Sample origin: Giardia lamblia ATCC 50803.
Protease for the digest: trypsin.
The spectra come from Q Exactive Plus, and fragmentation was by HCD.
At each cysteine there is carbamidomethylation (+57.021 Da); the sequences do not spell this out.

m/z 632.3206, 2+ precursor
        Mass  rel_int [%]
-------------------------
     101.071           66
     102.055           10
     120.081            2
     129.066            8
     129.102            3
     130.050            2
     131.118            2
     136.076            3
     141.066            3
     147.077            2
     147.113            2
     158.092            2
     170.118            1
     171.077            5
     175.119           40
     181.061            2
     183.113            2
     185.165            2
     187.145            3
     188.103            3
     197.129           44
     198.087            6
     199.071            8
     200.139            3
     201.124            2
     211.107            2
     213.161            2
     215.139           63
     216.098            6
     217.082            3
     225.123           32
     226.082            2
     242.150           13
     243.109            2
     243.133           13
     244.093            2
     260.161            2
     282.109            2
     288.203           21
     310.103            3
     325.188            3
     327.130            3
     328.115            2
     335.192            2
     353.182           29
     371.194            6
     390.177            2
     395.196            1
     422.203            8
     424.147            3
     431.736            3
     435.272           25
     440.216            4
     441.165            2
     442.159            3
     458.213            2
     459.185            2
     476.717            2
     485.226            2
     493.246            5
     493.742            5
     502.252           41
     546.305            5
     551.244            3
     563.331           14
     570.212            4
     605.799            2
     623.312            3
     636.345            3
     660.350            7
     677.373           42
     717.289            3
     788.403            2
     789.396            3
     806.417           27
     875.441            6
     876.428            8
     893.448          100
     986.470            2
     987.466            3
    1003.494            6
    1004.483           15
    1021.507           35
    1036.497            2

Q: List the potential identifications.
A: ELQSENQFLR
Probability: 99%

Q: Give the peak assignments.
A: {"imm. Q": 101.07, "a(1)": 102.06, "imm. F": 120.08, "y(1)-NH3": 158.09, "y(1)": 175.12, "int(QS-CO)": 188.10, "int(QS-H2O)": 198.09, "int(SE-H2O)": 199.07, "a(2)": 215.14, "int(QS)": 216.10, "int(SE)": 217.08, "b(2)-H2O": 225.12, "int(EN-H2O)": 226.08, "int(LQ)": 242.15, "int(NQ)": 243.11, "b(2)": 243.13, "int(EN)": 244.09, "y(2)": 288.20, "b(3)-H2O": 353.18, "b(3)": 371.19, "int(NQF)": 390.18, "y(6)-NH3(2+)": 395.20, "y(3)": 435.27, "b(4)-H2O": 440.22, "int(QSEN)": 459.19, "y(8)-H2O(2+)": 502.25, "y(4)-NH3": 546.31, "y(4)": 563.33, "parent-H2O(2+)": 623.31, "y(5)-NH3": 660.35, "y(5)": 677.37, "y(6)-H2O": 788.40, "y(6)-NH3": 789.40, "y(6)": 806.42, "y(7)-H2O": 875.44, "y(7)-NH3": 876.43, "y(7)": 893.45, "y(8)-H2O": 1003.49, "y(8)-NH3": 1004.48, "y(8)": 1021.51}

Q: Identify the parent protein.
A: Axoneme-associated protein GASP-180 (GL50803_0016745, A8BBT5, Giardia intestinalis), residues 814 to 823.

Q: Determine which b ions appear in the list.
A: b2 and b3.

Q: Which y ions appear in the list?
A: y1, y2, y3, y4, y5, y6, y7 and y8.

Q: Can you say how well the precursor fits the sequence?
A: The theoretical m/z is 632.3200, which gives an error of +0.9 ppm.